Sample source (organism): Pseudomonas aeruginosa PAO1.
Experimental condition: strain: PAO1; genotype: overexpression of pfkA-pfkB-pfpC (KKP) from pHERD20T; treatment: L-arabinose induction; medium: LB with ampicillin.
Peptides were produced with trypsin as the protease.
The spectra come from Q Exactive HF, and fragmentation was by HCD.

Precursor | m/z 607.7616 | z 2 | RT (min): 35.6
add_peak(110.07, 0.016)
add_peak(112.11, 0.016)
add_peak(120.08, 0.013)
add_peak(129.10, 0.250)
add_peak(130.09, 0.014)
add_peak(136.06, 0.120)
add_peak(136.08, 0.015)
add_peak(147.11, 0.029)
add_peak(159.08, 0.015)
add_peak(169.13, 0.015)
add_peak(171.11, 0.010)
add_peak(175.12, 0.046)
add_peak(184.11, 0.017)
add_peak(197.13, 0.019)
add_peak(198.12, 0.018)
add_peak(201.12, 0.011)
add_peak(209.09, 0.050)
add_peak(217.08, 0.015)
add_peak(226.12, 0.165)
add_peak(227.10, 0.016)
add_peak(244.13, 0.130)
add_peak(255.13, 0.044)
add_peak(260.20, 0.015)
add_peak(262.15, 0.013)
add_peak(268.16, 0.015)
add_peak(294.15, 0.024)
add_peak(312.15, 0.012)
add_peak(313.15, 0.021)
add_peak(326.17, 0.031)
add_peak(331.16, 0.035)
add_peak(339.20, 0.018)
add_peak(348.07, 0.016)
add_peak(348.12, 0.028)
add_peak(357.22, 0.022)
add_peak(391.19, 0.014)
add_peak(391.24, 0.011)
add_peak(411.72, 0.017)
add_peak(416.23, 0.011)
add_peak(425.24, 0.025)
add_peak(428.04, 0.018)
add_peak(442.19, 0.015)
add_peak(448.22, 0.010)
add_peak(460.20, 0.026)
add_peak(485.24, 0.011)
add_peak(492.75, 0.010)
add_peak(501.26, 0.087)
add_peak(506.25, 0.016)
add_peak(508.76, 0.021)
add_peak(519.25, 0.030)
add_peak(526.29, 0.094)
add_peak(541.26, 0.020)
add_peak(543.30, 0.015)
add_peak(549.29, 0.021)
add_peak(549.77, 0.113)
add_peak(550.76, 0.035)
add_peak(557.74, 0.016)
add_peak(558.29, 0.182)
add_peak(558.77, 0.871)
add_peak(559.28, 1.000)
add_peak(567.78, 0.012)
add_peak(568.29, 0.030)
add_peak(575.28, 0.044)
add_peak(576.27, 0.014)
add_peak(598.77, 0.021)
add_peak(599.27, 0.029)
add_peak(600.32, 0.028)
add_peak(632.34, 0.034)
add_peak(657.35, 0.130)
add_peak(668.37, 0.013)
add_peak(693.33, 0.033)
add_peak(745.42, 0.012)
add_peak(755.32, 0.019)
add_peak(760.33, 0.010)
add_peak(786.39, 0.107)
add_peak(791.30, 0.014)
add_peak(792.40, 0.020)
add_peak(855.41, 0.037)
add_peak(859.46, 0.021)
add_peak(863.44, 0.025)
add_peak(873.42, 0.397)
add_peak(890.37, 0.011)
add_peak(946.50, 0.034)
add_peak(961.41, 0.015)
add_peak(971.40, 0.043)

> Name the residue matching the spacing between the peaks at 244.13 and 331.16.
Spacing 87.03 -> serine (S), residue mass 87.03.

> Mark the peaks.
m/z 175.12: y1
m/z 217.08: int(SE)
m/z 226.12: b2-H2O
m/z 227.10: b2-NH3
m/z 244.13: b2
m/z 313.15: b3-H2O
m/z 331.16: b3
m/z 357.22: y3-H3PO4
m/z 442.19: b4-H2O
m/z 460.20: b4
m/z 501.26: y9-H3PO4²⁺
m/z 543.30: y4-H3PO4
m/z 558.77: p-H3PO4²⁺
m/z 559.28: p-H3PO4²⁺ M+1
m/z 600.32: y5-H3PO4
m/z 657.35: y6-H3PO4
m/z 755.32: y6
m/z 760.33: b7
m/z 786.39: y7-H3PO4
m/z 971.40: y8

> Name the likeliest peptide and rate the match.
DKSEGGWLS[Phospho]R - fairly high

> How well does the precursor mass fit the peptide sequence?
Error in ppm: -3.5 (calculated m/z 607.7637).

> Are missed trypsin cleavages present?
Cleavage was missed after K2, for a total of 1.

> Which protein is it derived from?
Bacteriohemerythrin (PA1673, Q9I352), residues 137 to 146.

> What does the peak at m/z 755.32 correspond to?
m/z 755.32, ion y6, the last 6 residues (GGWLSR), charge 1+.